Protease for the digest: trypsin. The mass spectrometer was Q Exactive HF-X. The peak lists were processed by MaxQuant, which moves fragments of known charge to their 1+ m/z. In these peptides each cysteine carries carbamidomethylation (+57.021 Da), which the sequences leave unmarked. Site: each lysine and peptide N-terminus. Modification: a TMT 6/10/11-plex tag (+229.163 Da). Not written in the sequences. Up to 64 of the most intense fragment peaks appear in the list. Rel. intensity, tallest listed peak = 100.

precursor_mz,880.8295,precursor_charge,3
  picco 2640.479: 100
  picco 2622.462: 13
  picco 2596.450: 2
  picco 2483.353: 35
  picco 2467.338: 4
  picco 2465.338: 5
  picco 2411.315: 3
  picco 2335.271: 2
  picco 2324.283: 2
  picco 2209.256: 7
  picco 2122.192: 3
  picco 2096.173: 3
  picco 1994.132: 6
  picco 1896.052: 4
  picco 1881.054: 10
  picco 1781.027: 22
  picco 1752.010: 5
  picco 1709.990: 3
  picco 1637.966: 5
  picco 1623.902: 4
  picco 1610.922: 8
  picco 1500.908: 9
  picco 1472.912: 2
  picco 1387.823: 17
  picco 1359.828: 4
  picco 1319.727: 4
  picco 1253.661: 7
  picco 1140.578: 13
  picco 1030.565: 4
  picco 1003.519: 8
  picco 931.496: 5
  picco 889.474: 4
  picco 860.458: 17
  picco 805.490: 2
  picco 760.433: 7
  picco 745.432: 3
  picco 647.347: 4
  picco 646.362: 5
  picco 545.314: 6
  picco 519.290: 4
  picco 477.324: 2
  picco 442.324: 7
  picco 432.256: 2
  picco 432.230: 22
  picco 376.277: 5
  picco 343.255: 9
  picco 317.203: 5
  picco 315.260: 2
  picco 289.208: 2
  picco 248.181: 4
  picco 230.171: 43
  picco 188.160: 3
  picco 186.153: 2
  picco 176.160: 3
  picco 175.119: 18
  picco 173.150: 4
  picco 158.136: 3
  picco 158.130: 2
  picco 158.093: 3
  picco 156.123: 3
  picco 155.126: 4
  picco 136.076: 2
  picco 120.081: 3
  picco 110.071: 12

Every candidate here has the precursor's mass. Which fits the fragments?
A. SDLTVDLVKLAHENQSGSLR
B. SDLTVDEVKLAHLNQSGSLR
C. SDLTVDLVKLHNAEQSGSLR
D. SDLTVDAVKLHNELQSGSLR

Answer: D

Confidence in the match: firm
Fragment assignments:
  175.119 y1
  432.256 y4
  519.290 y5
  647.347 y6
  760.433 y7
  889.474 y8
  1003.519 y9
  1140.578 y10
  1253.661 y11
  1610.922 y12
  1709.990 y13
  1781.027 y14
  1896.052 y15
  2096.173 y17
  2324.283 y19
  317.203 b1
  432.230 b2
  545.314 b3
  646.362 b4
  745.432 b5
  860.458 b6
  931.496 b7
  1030.565 b8
  1387.823 b9
  1500.908 b10
  1637.966 b11
  1752.010 b12
  1881.054 b13
  1994.132 b14
  2122.192 b15
  158.093 y1-NH3
  2335.271 b18-H2O
  289.208 a1
  1359.828 a9
  1472.912 a10
  2640.479 parent
  110.071 H immonium
  230.171 tag ion